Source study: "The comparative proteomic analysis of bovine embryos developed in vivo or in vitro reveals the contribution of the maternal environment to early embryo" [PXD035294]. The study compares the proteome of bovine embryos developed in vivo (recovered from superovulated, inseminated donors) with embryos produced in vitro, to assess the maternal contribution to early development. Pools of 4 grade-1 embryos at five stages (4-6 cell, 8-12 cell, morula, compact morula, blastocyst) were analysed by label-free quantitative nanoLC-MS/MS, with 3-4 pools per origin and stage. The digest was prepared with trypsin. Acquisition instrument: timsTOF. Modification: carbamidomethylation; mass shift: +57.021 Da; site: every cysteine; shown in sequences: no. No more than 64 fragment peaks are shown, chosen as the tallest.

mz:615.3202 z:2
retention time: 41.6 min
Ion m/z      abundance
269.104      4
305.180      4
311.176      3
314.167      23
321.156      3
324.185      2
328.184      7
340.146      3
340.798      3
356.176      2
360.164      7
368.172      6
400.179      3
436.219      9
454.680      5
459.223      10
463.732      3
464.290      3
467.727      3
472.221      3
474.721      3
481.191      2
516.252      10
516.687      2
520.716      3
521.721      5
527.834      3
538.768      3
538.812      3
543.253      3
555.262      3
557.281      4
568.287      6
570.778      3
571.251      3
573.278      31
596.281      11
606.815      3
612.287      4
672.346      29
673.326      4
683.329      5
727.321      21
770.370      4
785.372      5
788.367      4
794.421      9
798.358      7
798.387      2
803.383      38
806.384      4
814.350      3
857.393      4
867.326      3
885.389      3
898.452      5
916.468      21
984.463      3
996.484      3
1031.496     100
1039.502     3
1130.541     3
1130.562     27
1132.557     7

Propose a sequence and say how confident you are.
{"VVDLMVHMASK": "99%"}

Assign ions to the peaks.
- int. HM, 269.104
- y_3, 305.180
- b_3, 314.167
- int. VDL, 328.184
- int. MVH, 368.172
- y_4, 436.219
- int. VDLM, 459.223
- y_9^2, 516.252
- y_5-H2O, 555.262
- y_5, 573.278
- y_6, 672.346
- y_7-H2O, 785.372
- b_7, 794.421
- y_7, 803.383
- y_8-H2O, 898.452
- y_8, 916.468
- y_9, 1031.496
- y_10, 1130.562

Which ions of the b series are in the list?
b3 and b7.

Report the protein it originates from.
Glyceraldehyde-3-phosphate dehydrogenase (GAPDH, P10096), residues 322 to 332.